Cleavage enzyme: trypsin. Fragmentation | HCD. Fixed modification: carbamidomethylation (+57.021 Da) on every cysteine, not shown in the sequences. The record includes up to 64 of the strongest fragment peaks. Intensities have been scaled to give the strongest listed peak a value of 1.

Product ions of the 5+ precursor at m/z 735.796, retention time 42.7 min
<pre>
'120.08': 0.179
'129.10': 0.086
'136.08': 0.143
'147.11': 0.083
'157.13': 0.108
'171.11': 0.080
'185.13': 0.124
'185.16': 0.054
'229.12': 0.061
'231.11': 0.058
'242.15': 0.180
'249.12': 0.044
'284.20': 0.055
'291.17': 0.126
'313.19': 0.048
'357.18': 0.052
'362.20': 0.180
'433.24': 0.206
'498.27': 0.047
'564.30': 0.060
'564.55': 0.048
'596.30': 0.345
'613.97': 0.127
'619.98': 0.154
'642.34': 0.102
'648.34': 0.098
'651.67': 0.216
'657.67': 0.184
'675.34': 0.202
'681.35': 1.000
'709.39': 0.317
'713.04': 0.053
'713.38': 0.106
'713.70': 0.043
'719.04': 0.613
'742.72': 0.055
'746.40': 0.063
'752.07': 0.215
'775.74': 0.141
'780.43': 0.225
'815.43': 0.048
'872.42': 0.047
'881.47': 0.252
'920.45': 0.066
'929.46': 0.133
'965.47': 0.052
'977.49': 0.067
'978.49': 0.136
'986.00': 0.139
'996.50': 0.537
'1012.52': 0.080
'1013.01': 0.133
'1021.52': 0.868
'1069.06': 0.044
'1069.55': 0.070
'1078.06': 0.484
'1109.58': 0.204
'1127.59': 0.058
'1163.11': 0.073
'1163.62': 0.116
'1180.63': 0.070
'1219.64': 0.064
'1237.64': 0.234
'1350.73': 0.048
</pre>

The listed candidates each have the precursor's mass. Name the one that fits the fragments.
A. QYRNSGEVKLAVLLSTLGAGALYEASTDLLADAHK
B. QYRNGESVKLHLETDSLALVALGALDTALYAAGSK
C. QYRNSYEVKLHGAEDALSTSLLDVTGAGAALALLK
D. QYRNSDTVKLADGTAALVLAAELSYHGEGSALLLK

B, sequence QYRNGESVKLHLETDSLALVALGALDTALYAAGSK. Matched ions (b and y): 1 for A, 26 for B, 1 for C and 2 for D.

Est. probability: 99%
Peak annotations: 129.10 (y1-H2O); 136.08 (Y immonium); 147.11 (y1); 157.13 (internal LA-CO); 171.11 (internal VA); 185.13 (internal LA); 229.12 (internal LD); 242.15 (internal ALG); 284.20 (internal ALV); 291.17 (y3); 313.19 (internal ALGA); 357.18 (internal GALD); 362.20 (y4); 433.24 (y5); 596.30 (y6); 619.98 (b16+++); 657.67 (b17+++); 681.35 (b18+++); 709.39 (y7); 713.38 (b12++); 719.04 (b19+++); 752.07 (b20+++); 775.74 (b21+++); 780.43 (y8); 881.47 (y9); 920.45 (b16-H2O++); 929.46 (b16++); 977.49 (b17-NH3++); 978.49 (y10-H2O); 986.00 (b17++); 996.50 (y10); 1012.52 (b18-H2O++); 1013.01 (b18-NH3++); 1021.52 (b18++); 1069.06 (b19-H2O++); 1069.55 (b19-NH3++); 1078.06 (b19++); 1109.58 (y11); 1127.59 (b20++); 1163.11 (b21++); 1163.62 (b21++ iso1); 1180.63 (y12); 1237.64 (y13); 1350.73 (y14)